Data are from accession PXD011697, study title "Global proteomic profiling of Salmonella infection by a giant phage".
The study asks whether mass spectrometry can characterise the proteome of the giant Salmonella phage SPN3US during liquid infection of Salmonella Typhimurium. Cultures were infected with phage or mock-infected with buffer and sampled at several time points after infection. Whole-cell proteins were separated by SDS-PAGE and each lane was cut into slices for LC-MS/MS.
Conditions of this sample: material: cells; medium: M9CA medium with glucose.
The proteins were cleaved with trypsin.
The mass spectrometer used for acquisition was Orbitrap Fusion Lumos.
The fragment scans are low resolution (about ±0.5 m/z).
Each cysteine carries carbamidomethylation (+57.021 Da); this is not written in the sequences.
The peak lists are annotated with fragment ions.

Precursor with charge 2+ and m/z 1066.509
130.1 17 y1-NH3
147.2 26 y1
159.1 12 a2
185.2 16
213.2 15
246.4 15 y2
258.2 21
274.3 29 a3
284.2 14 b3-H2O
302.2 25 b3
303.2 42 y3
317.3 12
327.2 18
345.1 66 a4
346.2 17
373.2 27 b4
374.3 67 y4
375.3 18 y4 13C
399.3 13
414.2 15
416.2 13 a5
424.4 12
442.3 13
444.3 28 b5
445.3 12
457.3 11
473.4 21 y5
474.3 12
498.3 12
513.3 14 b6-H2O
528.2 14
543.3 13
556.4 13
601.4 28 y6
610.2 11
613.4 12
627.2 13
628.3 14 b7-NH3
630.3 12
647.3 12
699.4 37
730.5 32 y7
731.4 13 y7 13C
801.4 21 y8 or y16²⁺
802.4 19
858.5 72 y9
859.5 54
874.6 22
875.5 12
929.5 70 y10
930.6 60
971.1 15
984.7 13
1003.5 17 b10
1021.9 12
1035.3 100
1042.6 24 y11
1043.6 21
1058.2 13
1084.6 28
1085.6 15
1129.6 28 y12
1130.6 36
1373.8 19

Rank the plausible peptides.
VSDAASNDNESLAGAEQVAGVK 99%

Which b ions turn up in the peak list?
b3, b4, b5 and b10.

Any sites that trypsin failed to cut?
No missed cleavages.

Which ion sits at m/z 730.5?
m/z 730.5 corresponds to y7, i.e. the last 7 residues (EQVAGVK), charge 1+.